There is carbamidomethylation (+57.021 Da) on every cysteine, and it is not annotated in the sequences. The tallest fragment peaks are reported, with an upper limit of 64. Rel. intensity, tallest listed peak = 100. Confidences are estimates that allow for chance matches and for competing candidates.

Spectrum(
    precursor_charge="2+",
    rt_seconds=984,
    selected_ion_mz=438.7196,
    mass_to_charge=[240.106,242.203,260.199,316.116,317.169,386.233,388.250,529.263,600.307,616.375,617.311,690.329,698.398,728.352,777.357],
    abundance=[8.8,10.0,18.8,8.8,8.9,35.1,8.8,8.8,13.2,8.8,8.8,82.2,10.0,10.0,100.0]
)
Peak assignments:
- 260.199: y2
- 316.116: internal ADE
- 690.329: y6
- 777.357: y7
Top hit: VSADEDLK
Estimated confidence: 90%
Modifications: none | Monoisotopic mass: 875.4236 Da | Error: +1.2 ppm | Bonds covered: 3 of 7 | Source protein: Sorting nexin-6 (Snx6, Q6P8X1) | Observed mass: 875.425 Da | Residues the ladder does not order: A3-D6, L7-K8

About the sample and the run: Derived from Mus musculus. Sample details: material: kidney. Proteolysis: trypsin. Measurements were performed with TripleTOF 5600 as the instrument.